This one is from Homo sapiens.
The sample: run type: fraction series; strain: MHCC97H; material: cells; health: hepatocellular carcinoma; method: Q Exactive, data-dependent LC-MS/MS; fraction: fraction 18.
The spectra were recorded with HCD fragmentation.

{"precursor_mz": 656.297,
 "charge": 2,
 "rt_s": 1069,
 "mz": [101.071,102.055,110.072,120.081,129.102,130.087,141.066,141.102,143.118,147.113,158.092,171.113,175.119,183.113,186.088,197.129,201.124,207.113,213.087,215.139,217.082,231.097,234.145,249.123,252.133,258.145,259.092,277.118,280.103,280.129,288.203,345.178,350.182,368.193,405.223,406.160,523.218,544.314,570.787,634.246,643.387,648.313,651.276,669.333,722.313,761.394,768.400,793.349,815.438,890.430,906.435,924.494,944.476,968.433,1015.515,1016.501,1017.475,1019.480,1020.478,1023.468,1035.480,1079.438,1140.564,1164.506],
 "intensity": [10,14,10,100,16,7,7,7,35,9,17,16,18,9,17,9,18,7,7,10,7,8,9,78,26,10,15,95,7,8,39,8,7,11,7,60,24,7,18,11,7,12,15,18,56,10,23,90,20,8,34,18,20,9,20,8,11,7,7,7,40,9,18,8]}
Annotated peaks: 147.11 y1, 234.15 y2, 523.22 y4, 651.28 y5, 722.31 y6, 793.35 y7, 906.44 y8, 1035.48 y9, 277.12 b2, 406.16 b3, 129.10 y1-H2O, 130.09 y1-NH3, 345.18 y3-H2O, 634.25 y5-NH3, 1017.48 y9-H2O, 249.12 a2, 217.08 int. ES, 231.10 int. EE-CO, 259.09 int. EE, 101.07 imm. Q, 102.06 imm. E, 120.08 imm. F
Potential peptides:
1. FEEIAAQC[+57.0215]ESK (99%)
Elemental formula: C55H86N14O21S | Share of listed intensity explained: 56% | Bond coverage: 8 of 10 | Source protein: Protein EFR3 homolog A (EFR3A, Q14156) | Neutral mass: 1310.579 Da